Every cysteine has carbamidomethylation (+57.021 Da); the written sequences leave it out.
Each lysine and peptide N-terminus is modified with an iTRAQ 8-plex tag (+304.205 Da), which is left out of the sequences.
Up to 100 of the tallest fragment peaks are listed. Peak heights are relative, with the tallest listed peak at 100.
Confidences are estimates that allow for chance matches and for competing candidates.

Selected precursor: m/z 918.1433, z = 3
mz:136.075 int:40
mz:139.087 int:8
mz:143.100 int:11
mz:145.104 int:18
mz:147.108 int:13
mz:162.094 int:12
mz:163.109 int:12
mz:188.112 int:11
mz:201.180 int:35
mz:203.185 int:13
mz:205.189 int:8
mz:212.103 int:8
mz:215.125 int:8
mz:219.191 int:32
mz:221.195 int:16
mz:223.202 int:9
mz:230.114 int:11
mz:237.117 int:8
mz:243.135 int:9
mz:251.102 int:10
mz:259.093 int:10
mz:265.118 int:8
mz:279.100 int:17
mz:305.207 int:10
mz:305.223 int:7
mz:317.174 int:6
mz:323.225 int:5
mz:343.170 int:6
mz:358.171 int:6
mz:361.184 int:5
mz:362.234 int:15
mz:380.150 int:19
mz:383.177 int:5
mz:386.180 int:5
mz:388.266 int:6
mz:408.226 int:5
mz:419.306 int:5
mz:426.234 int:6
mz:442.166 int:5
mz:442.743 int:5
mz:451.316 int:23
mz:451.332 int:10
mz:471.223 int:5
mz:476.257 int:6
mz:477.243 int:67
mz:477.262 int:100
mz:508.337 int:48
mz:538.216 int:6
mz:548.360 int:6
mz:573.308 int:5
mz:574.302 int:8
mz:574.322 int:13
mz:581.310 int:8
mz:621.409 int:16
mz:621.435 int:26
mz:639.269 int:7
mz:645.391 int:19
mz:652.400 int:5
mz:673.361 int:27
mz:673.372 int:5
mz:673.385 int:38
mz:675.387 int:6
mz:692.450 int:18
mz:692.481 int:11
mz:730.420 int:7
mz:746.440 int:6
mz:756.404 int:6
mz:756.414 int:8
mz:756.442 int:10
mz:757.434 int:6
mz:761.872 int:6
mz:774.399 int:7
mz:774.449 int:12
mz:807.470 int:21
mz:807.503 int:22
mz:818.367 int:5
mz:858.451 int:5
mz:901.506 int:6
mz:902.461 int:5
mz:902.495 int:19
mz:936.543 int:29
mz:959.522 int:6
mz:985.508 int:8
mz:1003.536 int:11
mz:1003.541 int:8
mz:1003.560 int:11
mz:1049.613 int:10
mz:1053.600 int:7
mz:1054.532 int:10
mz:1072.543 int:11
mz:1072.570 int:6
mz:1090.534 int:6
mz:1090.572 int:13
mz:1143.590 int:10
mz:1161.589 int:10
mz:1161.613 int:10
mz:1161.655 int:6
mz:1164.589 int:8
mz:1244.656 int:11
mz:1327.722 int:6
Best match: GDPVTQTSATYDYLEN(deam)ALGK
ID confidence: 95%
PTMs: deamidation on N16 | Molecular formula: C107[13C]14H190N28[15N]2O42 | Calculated mass: 2751.4064 Da | Error: +0.6 ppm | Backbone bonds with an ion: 16 of 19 | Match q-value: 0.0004 | Organism: Arachis hypogaea | Measured neutral mass: 2751.408 Da
Assigned peaks:
b2	477.26
y2	508.34
Imm-Y	136.08
b4	673.39
y6	936.54
y3	621.44
y1	451.32
y5	807.50
b6	902.50
internal TYD	380.15
a4	645.39
y4	692.45
b1	362.23
b8	1090.57
b3	574.32
b10-H2O	1244.66
b7	1003.54
b9-H2O	1143.59
b9	1161.61
y7	1049.61
b5-H2O	756.41
b7-H2O	985.51
b8-H2O	1072.57
internal PVTQ	426.23
y9	1327.72
internal YDY	442.17

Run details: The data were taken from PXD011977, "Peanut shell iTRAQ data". The analysed material came from Arachis hypogaea. Conditions of this sample: run type: fraction series; material: shell; extract: high-pH reversed-phase peptide fraction; itraq channels: mixed treatment conditions. The enzyme used for digestion was trypsin. The spectra were recorded on TripleTOF 5600.